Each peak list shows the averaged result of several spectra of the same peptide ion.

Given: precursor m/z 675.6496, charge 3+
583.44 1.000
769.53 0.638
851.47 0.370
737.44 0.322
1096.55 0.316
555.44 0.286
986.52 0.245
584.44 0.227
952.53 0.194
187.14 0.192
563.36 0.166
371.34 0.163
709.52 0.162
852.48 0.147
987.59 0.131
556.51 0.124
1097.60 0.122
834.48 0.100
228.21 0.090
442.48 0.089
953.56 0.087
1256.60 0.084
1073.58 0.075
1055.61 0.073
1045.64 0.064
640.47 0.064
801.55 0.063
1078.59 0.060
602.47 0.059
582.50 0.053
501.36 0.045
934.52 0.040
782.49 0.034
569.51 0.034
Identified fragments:
187.14	y2-NH3
371.34	a3
555.44	a5
563.36	y5
583.44	b5
584.44	b5 iso1
737.44	y7
769.53	b6
782.49	b14 2+
834.48	y8-NH3
851.47	y8
852.48	y8 iso1
934.52	y9-H2O
952.53	y9
953.56	y9 iso1
986.52	b8
987.59	b8 iso1
1045.64	a9
1055.61	b9-H2O
1073.58	b9
1078.59	y11-H2O
1096.55	y11
1097.60	y11 iso1
1256.60	y12
Leading candidate: IREAIWC[+57.0215]GSTNSSTEEGK - near certain
Modified residues: carbamidomethylation on C7; Calculated mass: 2023.9269 Da; Cleavages seen: 9 of 17; Order not shown by the fragments: I1-I5, E15-K18

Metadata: Sampled organism(s): Zea mays. Tandem mass spectra were obtained by HCD. Fragment masses are of low resolution, good to about 0.5 m/z.